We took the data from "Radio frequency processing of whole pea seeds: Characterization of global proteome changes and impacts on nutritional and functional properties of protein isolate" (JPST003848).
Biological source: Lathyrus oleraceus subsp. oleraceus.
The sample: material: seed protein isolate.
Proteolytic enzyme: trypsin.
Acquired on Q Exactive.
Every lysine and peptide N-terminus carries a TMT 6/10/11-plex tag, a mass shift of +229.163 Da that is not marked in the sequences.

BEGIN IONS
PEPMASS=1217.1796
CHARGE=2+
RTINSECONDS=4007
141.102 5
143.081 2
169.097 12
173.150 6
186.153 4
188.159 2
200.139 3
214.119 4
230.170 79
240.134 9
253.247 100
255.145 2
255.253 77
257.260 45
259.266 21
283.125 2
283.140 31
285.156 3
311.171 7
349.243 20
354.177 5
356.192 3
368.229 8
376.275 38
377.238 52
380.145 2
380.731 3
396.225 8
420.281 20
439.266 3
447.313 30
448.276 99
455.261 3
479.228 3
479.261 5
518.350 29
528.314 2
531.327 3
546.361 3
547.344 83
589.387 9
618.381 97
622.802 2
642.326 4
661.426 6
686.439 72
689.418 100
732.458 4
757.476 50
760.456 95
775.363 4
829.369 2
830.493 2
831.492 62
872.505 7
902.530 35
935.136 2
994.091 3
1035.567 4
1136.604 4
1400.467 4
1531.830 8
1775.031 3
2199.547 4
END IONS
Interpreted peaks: 376.28 y1 +K; 447.31 y2 +A; 518.35 y3 +A; 589.39 y4 +A; 686.44 y5 +P; 757.48 y6 +A; 872.51 y7 +D; 1035.57 y8 +Y; 1136.60 y9 +T; 1531.83 y13; 377.24 b1 +F; 448.28 b2 +A; 547.34 b3 +V; 618.38 b4 +A; 689.42 b5 +A; 760.46 b6 +A; 831.49 b7 +A; 902.53 b8 +A; 349.24 a1; 420.28 a2; 661.43 a5; 732.46 a6; 141.10 int AP-CO; 143.08 int AA; 169.10 int AP; 214.12 int AAA; 240.13 int AAP; 283.14 int PAN; 285.16 int AAAA; 311.17 int AAAP; 354.18 int APAN; 380.15 int TYD; 396.23 int PANI; 230.17 intact tag
Rank 1: FAVAAAAAPANITYDAPAAAK
Conf.: 0.99
Other candidates: nothing close
Modifications: only the fixed ones | Elemental formula: C106[13C]8H179N25[15N]2O31 | Precursor mass error: -0.9 ppm | Share of listed intensity explained: 77% | Protein: 60S acidic ribosomal protein P0 (KIW84_021144, A0A9D4Y705)